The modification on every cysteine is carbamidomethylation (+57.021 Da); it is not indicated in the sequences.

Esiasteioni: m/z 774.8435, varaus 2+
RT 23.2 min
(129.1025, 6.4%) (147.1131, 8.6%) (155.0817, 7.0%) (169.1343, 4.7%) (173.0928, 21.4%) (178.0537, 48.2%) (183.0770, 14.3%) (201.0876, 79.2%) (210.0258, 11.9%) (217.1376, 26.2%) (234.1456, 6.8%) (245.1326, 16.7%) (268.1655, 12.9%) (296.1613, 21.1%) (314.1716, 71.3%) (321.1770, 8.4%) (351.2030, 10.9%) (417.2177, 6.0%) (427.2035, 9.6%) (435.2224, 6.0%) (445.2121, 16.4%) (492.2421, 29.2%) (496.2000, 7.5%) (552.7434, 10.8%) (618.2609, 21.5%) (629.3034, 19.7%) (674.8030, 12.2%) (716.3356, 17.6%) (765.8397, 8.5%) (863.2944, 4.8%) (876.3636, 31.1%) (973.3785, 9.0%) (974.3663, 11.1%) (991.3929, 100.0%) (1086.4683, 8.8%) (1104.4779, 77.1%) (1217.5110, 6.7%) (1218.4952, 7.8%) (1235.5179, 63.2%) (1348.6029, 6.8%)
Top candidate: EAIMIDCSHGNSSK [0.99]
Modified residues: only the fixed ones
Calculated monoisotopic mass: 1547.6708 Da
Bonds covered: 12 of 13
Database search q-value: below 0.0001
Species: Gibberella zeae
Measured neutral mass: 1547.672 Da
Assigned peaks:
(129.1025, 6.4%)[y1-H2O] (147.1131, 8.6%)[y1] (155.0817, 7.0%)[n/a] (169.1343, 4.7%)[n/a] (173.0928, 21.4%)[a2] (178.0537, 48.2%)[n/a] (183.0770, 14.3%)[b2-H2O] (201.0876, 79.2%)[b2] (210.0258, 11.9%)[n/a] (217.1376, 26.2%)[int IM-CO] (234.1456, 6.8%)[y2] (245.1326, 16.7%)[int IM] (268.1655, 12.9%)[n/a] (296.1613, 21.1%)[b3-H2O] (314.1716, 71.3%)[b3] (321.1770, 8.4%)[y3] (351.2030, 10.9%)[n/a] (417.2177, 6.0%)[a4] (427.2035, 9.6%)[b4-H2O] (435.2224, 6.0%)[y4] (445.2121, 16.4%)[b4] (492.2421, 29.2%)[y5] (496.2000, 7.5%)[y9++] (552.7434, 10.8%)[y10++] (618.2609, 21.5%)[y11++] (629.3034, 19.7%)[y6] (674.8030, 12.2%)[y12++] (716.3356, 17.6%)[y7] (765.8397, 8.5%)[precursor-H2O++] (863.2944, 4.8%)[n/a] (876.3636, 31.1%)[y8] (973.3785, 9.0%)[y9-H2O] (974.3663, 11.1%)[y9-NH3] (991.3929, 100.0%)[y9] (1086.4683, 8.8%)[y10-H2O] (1104.4779, 77.1%)[y10] (1217.5110, 6.7%)[y11-H2O] (1218.4952, 7.8%)[y11-NH3] (1235.5179, 63.2%)[y11] (1348.6029, 6.8%)[y12]

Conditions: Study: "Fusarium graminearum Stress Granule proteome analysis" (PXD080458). The sample analysed here came from Fusarium graminearum. The study characterises heat shock-induced stress granule-like structures in the wheat pathogen Fusarium graminearum, using purification followed by RNA-seq and proteomics. Proteins in the stress granule-enriched fraction were compared with whole-cell lysate under heat shock to find putative stress granule components, such as the mRNA export factor FgYra1. Protease used: trypsin. Analysis was carried out on Q Exactive.